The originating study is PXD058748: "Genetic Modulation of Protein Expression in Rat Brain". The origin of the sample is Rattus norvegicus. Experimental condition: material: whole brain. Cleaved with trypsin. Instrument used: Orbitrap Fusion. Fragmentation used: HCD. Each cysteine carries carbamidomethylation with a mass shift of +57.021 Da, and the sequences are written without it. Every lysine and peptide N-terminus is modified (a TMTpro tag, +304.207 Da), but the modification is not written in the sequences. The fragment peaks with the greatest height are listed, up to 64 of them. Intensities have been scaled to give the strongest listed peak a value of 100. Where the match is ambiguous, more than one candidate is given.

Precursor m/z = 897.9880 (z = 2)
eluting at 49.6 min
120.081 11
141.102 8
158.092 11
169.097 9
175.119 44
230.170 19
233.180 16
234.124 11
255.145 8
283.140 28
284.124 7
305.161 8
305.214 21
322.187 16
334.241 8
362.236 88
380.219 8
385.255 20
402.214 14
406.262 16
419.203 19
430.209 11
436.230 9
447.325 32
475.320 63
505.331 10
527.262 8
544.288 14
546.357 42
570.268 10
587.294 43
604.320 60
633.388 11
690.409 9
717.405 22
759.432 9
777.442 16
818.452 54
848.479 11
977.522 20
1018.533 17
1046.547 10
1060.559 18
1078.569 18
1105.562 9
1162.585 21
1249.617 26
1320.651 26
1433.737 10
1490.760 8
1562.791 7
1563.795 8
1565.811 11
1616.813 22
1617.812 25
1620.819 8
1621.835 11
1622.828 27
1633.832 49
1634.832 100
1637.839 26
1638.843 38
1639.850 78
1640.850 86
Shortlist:
* GLASGSAETLPANFR, 99%
PTMs: only the fixed ones; Molecular formula: C72[13C]7H128N20[15N]2O25; Calculated mass: 1793.9597 Da; Explained intensity: 55%; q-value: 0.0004; Order not fixed by the main ion series: P11-A12
What each peak is: 362.24: b1; 475.32: b2; 604.32: y5; 818.45: y7; 175.12: y1; 587.29: y5-NH3; 546.36: b3; 447.33: a2; 283.14: internal-PAN; 1249.62: y12; 1320.65: y13; 717.41: y6; 305.21: cleaved tag; 1162.59: y11; 977.52: b8; 419.20: y3-NH3; 1078.57: b9; 1060.56: b9-H2O; 1018.53: y9; 322.19: y2; 777.44: b6; 848.48: b7; 633.39: b4; 158.09: y1-NH3; 120.08: Imm-F; 430.21: internal-PANF; 1433.74: y14; 169.10: internal-PA; 1105.56: y10; 690.41: b5; 436.23: y3; 759.43: b6-H2O; 334.24: a1; 305.16: y2-NH3; 141.10: internal-PA-CO